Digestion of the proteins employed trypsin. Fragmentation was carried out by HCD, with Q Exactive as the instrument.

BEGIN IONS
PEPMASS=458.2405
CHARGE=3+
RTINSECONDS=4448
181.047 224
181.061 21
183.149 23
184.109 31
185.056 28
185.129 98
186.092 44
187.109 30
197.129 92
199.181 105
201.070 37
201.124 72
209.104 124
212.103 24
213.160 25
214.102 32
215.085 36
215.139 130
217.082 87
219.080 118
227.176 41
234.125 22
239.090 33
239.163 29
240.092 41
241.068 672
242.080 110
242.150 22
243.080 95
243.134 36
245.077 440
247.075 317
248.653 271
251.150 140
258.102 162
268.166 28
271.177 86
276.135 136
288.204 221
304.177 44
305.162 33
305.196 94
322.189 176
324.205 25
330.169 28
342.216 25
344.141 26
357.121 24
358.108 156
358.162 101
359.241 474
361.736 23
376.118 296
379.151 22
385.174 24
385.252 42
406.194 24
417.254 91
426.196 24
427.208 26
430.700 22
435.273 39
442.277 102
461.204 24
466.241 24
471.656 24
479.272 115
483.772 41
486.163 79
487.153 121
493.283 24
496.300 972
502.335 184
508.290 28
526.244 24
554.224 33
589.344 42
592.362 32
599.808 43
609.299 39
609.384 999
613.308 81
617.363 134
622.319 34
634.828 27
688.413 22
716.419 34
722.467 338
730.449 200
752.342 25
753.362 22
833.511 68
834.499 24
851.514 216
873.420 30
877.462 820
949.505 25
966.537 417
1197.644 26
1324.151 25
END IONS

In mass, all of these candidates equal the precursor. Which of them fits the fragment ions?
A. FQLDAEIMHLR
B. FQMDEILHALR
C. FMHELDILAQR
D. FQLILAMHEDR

Choose B, FQMDEILHALR. Matched ions (b and y): 3 for A, 12 for B, 2 for C and 3 for D.

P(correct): 0.99
Matched peaks:
288.204: y2 +LR
359.241: y3 +A
496.300: y4 +H
248.653: y4++
609.384: y5 +L
305.196: y5++
722.467: y6 +I
361.736: y6++
851.514: y7 +E
966.537: y8 +D
483.772: y8++
276.135: b2 +FQ
271.177: y2-NH3
342.216: y3-NH3
479.272: y4-NH3
592.362: y5-NH3
417.254: y7-H2O++
949.505: y8-NH3
185.129: internal AL
199.181: internal IL-CO
209.104: internal HA
215.139: internal EI-CO
217.082: internal DE-CO
219.080: internal MD-CO
227.176: internal IL
243.134: internal EI
245.077: internal DE
247.075: internal MD
251.150: internal LH
322.189: internal LHA
358.108: internal MDE-H2O
358.162: internal DEI
376.118: internal MDE
435.273: internal ILHA